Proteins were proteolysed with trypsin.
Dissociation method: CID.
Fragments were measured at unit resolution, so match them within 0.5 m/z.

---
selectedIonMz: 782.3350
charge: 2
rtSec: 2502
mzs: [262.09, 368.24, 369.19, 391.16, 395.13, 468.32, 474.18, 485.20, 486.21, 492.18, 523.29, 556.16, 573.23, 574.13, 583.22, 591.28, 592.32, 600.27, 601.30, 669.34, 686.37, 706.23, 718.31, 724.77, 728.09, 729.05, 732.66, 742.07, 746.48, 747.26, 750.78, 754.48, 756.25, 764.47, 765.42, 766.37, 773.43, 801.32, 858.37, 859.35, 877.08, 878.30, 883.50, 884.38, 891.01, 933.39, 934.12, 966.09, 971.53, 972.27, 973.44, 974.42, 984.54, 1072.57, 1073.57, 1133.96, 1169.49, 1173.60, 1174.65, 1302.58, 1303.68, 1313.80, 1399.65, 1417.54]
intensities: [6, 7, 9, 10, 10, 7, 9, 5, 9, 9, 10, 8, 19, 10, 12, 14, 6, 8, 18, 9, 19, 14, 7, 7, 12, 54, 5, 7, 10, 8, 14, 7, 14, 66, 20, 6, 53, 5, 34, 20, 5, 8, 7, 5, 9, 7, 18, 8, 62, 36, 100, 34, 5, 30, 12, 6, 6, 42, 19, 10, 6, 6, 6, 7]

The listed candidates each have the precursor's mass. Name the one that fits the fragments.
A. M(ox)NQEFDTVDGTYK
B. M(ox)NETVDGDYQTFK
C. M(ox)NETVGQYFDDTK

Best fit: B

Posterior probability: 99%
Fragment ions:
m/z 395.13: y3 +TFK
m/z 523.29: y4 +Q
m/z 686.37: y5 +Y
m/z 801.32: y6 +D
m/z 858.37: y7 +G
m/z 973.44: y8 +D
m/z 1072.57: y9 +V
m/z 1173.60: y10 +T
m/z 1302.58: y11 +E
m/z 262.09: b2 +M(ox)N
m/z 391.16: b3 +E
m/z 492.18: b4 +T
m/z 591.28: b5 +V
m/z 706.23: b6 +D
m/z 878.30: b8 +GD
m/z 1169.49: b10 +YQ
m/z 1417.54: b12 +TF
m/z 669.34: y5-NH3
m/z 474.18: b4-H2O
m/z 573.23: b5-H2O
m/z 773.43: p-H2O++
m/z 592.32: b5 iso1
m/z 859.35: y7 iso1
m/z 974.42: y8 iso1
m/z 1073.57: y9 iso1
m/z 1174.65: y10 iso1
m/z 1303.68: y11 iso1